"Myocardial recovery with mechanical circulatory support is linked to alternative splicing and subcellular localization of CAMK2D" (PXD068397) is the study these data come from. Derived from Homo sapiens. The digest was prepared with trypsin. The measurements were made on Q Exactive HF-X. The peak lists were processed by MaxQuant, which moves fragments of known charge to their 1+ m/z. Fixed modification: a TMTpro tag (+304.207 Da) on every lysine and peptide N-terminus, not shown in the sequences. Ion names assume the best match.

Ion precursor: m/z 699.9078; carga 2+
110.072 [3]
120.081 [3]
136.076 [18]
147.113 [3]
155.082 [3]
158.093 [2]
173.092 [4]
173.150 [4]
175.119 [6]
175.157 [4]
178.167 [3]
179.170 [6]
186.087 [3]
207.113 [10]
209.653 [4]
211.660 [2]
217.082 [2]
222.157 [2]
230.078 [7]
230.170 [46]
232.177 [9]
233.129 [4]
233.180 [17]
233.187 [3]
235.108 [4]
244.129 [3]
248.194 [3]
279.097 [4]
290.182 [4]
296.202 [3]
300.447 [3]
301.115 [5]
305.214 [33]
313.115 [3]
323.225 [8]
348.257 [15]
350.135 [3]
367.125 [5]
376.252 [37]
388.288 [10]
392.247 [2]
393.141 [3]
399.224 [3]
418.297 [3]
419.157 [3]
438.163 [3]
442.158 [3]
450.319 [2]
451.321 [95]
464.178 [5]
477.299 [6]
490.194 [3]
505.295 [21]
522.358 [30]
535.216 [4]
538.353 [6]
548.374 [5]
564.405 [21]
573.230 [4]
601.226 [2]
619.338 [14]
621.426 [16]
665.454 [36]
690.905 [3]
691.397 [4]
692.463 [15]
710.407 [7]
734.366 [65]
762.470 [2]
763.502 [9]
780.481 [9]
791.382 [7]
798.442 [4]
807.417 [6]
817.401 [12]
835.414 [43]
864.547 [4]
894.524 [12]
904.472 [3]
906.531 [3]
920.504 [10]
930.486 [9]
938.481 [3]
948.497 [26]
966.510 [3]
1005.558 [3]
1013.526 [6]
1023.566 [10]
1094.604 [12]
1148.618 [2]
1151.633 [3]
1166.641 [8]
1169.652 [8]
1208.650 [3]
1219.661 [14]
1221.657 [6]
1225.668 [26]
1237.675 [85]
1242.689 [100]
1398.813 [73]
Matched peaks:
y1 +K	451.321
y2 +I	564.405
y3 +T	665.454
y4 +D	780.481
y5 +N	894.524
y6 +E	1023.566
b1 +A	376.252
b2 +E	505.295
b3 +N	619.338
b4 +D	734.366
b5 +T	835.414
b6 +I	948.497
y4-H2O	762.470
y6-H2O	1005.558
b5-H2O	817.401
b6-H2O	930.486
a1	348.257
a2	477.299
a5	807.417
a6	920.504
precursor-H2O^2	690.905
precursor-NH3^2	691.397
precursor	1398.813
intact tag	305.214
Suggested sequence: AENDTIK 99%
Modified residues: only the fixed ones
Calculated monoisotopic mass: 1397.8011 Da
Precursor error: -0.1 ppm
Intensity explained: 46%
Bonds covered: 6 of 6
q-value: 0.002
Stretches of unproven order: none